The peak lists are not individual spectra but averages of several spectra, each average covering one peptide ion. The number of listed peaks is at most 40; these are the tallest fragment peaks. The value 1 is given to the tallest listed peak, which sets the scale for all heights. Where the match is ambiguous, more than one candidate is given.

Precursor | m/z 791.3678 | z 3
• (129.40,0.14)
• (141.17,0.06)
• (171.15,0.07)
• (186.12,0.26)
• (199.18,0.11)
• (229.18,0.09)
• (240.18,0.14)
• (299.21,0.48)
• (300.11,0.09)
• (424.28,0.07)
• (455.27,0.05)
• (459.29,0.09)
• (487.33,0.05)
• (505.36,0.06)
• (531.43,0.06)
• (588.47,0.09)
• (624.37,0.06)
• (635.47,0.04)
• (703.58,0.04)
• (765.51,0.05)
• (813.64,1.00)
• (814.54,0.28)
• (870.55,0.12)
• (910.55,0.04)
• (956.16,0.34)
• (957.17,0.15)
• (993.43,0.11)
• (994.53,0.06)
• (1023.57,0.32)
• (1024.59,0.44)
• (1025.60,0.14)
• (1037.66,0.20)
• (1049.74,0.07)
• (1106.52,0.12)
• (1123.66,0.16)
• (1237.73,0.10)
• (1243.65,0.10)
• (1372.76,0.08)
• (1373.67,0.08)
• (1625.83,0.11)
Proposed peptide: NALYSPTPGVEHLEEETEGDGK, 90%
Formula: C101H154N26O40 | Intensity explained: 51%
What each peak is: y5+ at 505.36, y9+ at 993.43, y10+ at 1106.52, y11+ at 1243.65, y12+ at 1372.76, y15+ at 1625.83, y15++ at 813.64, y18++ at 956.16, y19++ at 1037.66, b2+ at 186.12, b3+ at 299.21, y5-H2O+ at 487.33, b5-H2O+ at 531.43, y9+ isotope at 994.53, y12+ isotope at 1373.67

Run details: Source species: Zea mays. Fragmentation technique: HCD. Fragment tolerance: 0.5 m/z.